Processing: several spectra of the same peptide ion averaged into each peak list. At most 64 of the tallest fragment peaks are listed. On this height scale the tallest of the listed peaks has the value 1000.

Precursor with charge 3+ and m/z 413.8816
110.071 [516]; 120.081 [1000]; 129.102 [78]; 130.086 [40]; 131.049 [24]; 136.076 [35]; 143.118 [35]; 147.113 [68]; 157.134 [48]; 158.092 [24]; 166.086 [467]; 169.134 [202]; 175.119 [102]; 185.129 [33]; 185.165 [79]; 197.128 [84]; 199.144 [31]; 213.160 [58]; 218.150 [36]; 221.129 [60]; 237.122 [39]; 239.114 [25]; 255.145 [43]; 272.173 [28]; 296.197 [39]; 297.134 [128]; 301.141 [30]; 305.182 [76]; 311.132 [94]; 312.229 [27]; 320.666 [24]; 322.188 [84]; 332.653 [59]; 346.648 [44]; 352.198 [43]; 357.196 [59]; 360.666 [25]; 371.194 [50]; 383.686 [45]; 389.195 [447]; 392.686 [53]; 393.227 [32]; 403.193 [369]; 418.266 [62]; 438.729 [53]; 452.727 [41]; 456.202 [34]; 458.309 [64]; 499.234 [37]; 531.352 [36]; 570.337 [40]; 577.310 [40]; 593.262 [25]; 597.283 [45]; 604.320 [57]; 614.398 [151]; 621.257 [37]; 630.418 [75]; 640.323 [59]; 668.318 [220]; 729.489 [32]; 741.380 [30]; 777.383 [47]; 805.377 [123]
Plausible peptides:
- LAHAM(+15.99)GAHVVAF 0.99
Mods: oxidation on M5
Calculated monoisotopic mass: 1238.6230 Da
Fragment annotation:
110.071 [516] [immonium H]; 120.081 [1000] [immonium F]; 129.102 [78] [unknown]; 130.086 [40] [unknown]; 131.049 [24] [unknown]; 136.076 [35] [unknown]; 143.118 [35] [unknown]; 147.113 [68] [unknown]; 157.134 [48] [a2]; 158.092 [24] [unknown]; 166.086 [467] [y1]; 169.134 [202] [unknown]; 175.119 [102] [unknown]; 185.129 [33] [b2]; 185.165 [79] [unknown]; 197.128 [84] [unknown]; 199.144 [31] [int(VV)]; 213.160 [58] [unknown]; 218.150 [36] [unknown]; 221.129 [60] [unknown]; 237.122 [39] [y2]; 239.114 [25] [unknown]; 255.145 [43] [unknown]; 272.173 [28] [unknown]; 296.197 [39] [unknown]; 297.134 [128] [unknown]; 301.141 [30] [unknown]; 305.182 [76] [unknown]; 311.132 [94] [unknown]; 312.229 [27] [unknown]; 320.666 [24] [unknown]; 322.188 [84] [b3]; 332.653 [59] [unknown]; 346.648 [44] [unknown]; 352.198 [43] [unknown]; 357.196 [59] [unknown]; 360.666 [25] [unknown]; 371.194 [50] [unknown]; 383.686 [45] [unknown]; 389.195 [447] [unknown]; 392.686 [53] [unknown]; 393.227 [32] [b4]; 403.193 [369] [b8(2+)]; 418.266 [62] [unknown]; 438.729 [53] [unknown]; 452.727 [41] [b9(2+)]; 456.202 [34] [unknown]; 458.309 [64] [unknown]; 499.234 [37] [unknown]; 531.352 [36] [unknown]; 570.337 [40] [unknown]; 577.310 [40] [unknown]; 593.262 [25] [unknown]; 597.283 [45] [b6]; 604.320 [57] [b7-64]; 614.398 [151] [unknown]; 621.257 [37] [unknown]; 630.418 [75] [unknown]; 640.323 [59] [a7]; 668.318 [220] [b7]; 729.489 [32] [unknown]; 741.380 [30] [b8-64]; 777.383 [47] [a8]; 805.377 [123] [b8]

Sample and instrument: Sample origin: Escherichia coli. Fragmentation by HCD.